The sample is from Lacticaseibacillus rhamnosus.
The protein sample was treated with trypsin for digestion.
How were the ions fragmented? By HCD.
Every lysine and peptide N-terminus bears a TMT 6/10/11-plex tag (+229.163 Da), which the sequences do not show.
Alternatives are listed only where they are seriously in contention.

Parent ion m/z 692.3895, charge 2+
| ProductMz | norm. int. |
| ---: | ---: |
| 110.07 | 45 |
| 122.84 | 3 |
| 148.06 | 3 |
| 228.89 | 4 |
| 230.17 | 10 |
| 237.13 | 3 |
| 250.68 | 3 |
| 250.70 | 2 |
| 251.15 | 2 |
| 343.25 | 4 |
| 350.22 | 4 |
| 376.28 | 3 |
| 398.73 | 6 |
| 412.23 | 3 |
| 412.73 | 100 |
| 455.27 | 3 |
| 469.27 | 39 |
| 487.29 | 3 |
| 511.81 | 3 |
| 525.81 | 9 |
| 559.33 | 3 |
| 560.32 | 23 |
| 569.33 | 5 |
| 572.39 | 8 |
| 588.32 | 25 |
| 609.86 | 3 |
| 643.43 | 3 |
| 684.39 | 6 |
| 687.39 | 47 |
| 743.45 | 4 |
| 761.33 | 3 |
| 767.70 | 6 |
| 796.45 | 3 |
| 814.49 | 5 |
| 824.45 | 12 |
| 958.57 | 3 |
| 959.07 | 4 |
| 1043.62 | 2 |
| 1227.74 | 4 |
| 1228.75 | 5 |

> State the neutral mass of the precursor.
Using (m/z − 1.00728) × 2, the mass is 1382.764 Da.

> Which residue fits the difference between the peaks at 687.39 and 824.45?
Between the peaks lies a gap of 137.06, matching histidine (H), for which the residue mass is 137.06.

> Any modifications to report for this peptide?
None.

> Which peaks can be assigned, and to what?
* 148.06 = y(1)+ +E
* 796.45 = y(7)+
* 398.73 = y(7)++
* 588.32 = b(4)+
* 687.39 = b(5)+ +V
* 824.45 = b(6)+ +H
* 412.73 = b(6)++
* 469.27 = b(7)++ +L
* 525.81 = b(8)++ +I
* 569.33 = b(9)++ +S
* 609.86 = b(10)-H2O++
* 560.32 = a(4)+
* 237.13 = int. VH
* 251.15 = int. HL
* 350.22 = int. VHL
* 110.07 = imm H
* 230.17 = tag ion

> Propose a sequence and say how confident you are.
GVSDVHLISVE [firm, 99%]

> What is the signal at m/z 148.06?
m/z 148.06 represents y(1)+, namely the last residue (E), charge 1+.

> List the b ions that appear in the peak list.
b4, b5, b6, b7, b8 and b9.